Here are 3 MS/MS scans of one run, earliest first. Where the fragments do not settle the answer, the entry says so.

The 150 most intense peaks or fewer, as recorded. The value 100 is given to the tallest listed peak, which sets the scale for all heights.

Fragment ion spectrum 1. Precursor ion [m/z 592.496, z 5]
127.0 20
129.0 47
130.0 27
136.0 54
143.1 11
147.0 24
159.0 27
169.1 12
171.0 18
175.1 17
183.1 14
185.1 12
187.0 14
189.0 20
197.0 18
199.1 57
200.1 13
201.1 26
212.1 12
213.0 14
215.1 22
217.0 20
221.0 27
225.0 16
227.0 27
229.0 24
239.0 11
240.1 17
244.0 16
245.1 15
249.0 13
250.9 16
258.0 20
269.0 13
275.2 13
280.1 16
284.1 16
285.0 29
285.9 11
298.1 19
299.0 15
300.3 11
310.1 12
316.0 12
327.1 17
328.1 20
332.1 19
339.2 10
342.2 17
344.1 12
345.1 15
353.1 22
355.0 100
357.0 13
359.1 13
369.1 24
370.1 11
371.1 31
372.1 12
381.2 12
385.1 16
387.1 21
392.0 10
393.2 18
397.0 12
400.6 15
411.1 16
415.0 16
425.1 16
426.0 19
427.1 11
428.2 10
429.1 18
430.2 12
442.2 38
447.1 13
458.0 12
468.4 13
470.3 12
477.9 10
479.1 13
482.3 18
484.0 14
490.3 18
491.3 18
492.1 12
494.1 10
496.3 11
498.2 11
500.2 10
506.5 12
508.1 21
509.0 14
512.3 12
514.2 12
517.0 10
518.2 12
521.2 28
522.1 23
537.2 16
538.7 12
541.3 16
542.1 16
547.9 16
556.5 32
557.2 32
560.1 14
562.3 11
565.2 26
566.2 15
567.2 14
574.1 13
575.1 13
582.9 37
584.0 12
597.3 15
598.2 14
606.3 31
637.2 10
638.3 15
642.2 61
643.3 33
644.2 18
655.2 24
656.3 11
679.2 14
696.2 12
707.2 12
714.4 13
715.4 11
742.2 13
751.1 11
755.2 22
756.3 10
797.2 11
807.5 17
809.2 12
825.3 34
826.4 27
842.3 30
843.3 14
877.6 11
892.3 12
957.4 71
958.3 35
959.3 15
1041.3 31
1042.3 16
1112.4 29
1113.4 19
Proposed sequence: EKEPVLTSEDYGK[Carbamyl]DLVASEGLFHSHK
Reliability: 40%
Ions assigned:
147.0	y1
284.1	y2
371.1	y3
508.1	y4
655.2	y5
825.3	y7
1041.3	y9
1112.4	y10
606.3	y11++
258.0	b2
387.1	b3
484.0	b4
696.2	b6
129.0	y1-H2O
679.2	b6-NH3
556.5	y15+++ or y10++
565.2	b5-H2O or b10++
136.0	immonium Y
656.3	y5 iso1
1042.3	y9 iso1
1113.4	y10 iso1

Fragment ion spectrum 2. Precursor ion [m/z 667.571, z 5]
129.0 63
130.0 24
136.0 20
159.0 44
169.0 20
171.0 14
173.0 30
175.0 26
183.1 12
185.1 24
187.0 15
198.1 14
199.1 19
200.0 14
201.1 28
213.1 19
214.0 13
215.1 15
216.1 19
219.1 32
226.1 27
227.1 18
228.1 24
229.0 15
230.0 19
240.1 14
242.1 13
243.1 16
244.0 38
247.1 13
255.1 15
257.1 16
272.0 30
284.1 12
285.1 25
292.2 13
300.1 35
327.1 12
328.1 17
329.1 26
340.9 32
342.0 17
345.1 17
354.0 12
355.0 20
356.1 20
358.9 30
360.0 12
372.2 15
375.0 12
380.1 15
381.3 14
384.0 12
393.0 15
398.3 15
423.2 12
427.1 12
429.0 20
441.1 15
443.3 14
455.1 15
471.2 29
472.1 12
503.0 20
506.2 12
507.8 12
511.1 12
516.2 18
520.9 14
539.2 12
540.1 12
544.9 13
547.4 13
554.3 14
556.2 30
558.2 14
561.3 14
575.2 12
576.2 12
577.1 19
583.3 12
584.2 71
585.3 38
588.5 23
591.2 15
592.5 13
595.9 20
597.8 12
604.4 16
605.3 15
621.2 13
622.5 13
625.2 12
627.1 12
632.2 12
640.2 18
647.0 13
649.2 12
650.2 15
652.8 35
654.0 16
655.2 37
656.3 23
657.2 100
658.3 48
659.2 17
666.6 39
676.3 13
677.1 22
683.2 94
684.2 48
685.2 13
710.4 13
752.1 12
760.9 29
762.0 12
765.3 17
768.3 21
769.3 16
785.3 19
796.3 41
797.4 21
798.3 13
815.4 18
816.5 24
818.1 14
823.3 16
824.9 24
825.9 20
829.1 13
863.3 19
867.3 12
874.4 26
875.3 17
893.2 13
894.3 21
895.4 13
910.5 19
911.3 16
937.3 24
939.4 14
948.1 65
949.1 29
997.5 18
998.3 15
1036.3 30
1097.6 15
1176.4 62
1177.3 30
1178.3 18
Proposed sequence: RNTVLVLNTQSLVFVQTDKPMYKPGQTVR with an M+1 precursor
Reliability: 98%
Monoisotopic mass: 3331.8075 Da | Taxon: Homo sapiens
Ions assigned:
175.0	y1
375.0	y3
657.2	y6
785.3	y7
1176.4	y10
652.8	y11++
824.9	y14++
874.4	y15++
948.1	y16++
997.5	y17++
1097.6	y19++
471.2	b4
584.2	b5
683.2	b6
796.3	b7
910.5	b8
640.2	y6-NH3
354.0	b3-H2O
355.0	b3-NH3
129.0	a1
472.1	b4 iso1
658.3	y6 iso1
684.2	b6 iso1
797.4	b7 iso1
1177.3	y10 iso1

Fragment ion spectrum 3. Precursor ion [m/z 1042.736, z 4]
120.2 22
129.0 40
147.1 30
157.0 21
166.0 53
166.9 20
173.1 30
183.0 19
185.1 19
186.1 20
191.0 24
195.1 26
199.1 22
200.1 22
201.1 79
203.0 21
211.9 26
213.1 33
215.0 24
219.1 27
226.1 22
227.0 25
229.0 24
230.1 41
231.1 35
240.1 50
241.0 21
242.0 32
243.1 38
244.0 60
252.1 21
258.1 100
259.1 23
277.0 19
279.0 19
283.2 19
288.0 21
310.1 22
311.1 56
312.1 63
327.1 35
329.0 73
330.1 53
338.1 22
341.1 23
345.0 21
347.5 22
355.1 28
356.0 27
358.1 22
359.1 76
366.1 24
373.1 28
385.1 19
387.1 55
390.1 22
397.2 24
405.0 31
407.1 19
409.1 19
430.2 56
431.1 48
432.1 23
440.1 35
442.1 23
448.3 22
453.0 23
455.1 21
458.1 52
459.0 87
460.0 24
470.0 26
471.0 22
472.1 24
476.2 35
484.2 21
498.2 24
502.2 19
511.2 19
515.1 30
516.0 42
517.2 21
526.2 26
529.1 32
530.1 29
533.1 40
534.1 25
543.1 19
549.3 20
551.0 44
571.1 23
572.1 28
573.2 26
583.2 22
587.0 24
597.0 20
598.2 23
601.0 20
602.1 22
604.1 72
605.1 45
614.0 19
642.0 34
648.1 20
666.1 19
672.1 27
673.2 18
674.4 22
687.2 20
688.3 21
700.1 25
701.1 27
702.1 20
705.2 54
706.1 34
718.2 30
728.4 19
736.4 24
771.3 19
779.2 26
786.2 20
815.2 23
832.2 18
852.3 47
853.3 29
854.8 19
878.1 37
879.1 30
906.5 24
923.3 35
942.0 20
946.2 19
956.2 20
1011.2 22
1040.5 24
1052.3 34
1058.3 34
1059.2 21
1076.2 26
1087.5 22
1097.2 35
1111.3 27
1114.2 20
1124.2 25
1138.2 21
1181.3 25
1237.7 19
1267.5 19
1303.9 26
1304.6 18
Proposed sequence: QEAFLENEDLGN[Deamidated]SLGSAEALLQKHEDFEEAFTAQEEK
Reliability: 45%
Runners-up: QEAFLENEDLGNSLGSAEALLQ[Deamidated]KHEDFEEAFTAQEEK [30%]
Ions assigned (first sequence):
147.1	y1
405.0	y3
533.1	y4
604.1	y5
705.2	y6
852.3	y7
923.3	y8
1052.3	y9
258.1	b2
329.0	b3
476.2	b4
718.2	b6
832.2	b7
129.0	y1-H2O
687.2	y6-H2O
458.1	b4-H2O
572.1	b5-NH3
1058.3	b9-H2O
230.1	a2
853.3	y7 iso1
1059.2	b9-H2O iso1

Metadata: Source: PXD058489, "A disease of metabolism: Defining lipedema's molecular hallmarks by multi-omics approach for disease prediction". The specimen is from Homo sapiens. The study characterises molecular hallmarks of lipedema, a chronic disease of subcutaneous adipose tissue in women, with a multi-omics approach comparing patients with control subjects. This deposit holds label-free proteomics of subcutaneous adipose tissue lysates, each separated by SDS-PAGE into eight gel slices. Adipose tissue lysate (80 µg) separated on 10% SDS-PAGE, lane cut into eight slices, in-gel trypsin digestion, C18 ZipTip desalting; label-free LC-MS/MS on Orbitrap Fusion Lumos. Conditions of this sample: run type: fraction series; material: subcutaneous adipose tissue; fraction: gel slice 1. Enzymatic digestion was performed using trypsin. Acquisition was done on Orbitrap Fusion Lumos. Low-resolution MS/MS; allow 0.5 m/z on fragment masses.